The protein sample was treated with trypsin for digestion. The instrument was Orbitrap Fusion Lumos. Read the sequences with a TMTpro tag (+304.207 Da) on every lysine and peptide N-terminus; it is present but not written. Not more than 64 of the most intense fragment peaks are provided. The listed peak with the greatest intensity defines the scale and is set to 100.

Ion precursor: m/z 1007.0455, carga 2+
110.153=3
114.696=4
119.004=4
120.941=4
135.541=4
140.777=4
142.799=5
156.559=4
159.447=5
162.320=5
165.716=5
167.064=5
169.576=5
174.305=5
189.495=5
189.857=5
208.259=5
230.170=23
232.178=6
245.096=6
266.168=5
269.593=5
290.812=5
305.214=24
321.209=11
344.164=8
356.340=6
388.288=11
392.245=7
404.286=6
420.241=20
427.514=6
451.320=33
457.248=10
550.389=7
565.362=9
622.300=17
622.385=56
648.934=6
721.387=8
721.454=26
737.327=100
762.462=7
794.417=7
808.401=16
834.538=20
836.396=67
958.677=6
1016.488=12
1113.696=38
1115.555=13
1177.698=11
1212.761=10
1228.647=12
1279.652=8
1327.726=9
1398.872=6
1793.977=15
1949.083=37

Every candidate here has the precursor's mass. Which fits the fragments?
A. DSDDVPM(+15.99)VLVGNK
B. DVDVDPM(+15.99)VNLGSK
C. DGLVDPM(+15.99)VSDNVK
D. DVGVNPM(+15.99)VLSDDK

DSDDVPM(+15.99)VLVGNK, option A. Number of matched b and y ions: 10 for A, 2 for B, 3 for C and 2 for D.

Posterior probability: 99%
Interpreted peaks: 737.327 b4; 836.396 b5; 622.385 y3; 1113.696 y8-CH4SO; 451.320 y1; 721.454 y4; 305.214 whole tag; 420.241 b1; 834.538 y5; 622.300 b3; 808.401 a5; 1115.555 b8-CH4SO; 1016.488 b7-CH4SO; 1177.698 y8; 457.248 internal PM(+15.99)VL; 1212.761 y9-CH4SO; 565.362 y2; 344.164 internal VPM(+15.99); 392.245 a1; 245.096 internal PM(+15.99)